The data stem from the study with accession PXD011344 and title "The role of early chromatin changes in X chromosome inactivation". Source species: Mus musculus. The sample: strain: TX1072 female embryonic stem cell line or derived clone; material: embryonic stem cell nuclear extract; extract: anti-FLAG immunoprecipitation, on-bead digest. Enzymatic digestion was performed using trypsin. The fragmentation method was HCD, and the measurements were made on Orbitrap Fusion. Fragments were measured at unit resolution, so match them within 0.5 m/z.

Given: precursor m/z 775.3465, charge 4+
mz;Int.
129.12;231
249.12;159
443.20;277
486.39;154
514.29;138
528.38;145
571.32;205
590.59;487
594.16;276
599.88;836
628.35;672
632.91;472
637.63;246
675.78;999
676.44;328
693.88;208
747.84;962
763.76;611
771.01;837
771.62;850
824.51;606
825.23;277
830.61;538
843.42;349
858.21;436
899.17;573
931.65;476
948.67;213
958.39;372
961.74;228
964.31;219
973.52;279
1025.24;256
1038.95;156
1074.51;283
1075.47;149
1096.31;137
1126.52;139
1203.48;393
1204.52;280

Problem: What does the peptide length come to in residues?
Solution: Length: 31 residues.

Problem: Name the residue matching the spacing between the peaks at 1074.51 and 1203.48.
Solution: The spacing of 128.97 matches glutamate (E), whose residue mass is 129.04.

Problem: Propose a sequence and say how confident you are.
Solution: RAGAGDEADDERSELSHVETDTEGGAGPGGR
Reliability: firm, 99%

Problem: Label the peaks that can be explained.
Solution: 443.20: y5; 514.29: y6; 571.32: y7; 628.35: y8; 973.52: y11; 1074.51: y12; 1203.48: y13; 763.76: y16++; 590.59: y18+++; 528.38: b6; 843.42: b9; 958.39: b10; 830.61: b16++; 899.17: b17++; 599.88: b17+++; 948.67: b18++; 632.91: b18+++; 675.78: b19+++; 747.84: b21+++; 824.51: b23+++; 129.12: a1; 771.01: precursor-H2O++++; 1075.47: y12 13C; 1204.52: y13 13C

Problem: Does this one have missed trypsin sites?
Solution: After R1 and R12; 2 in total.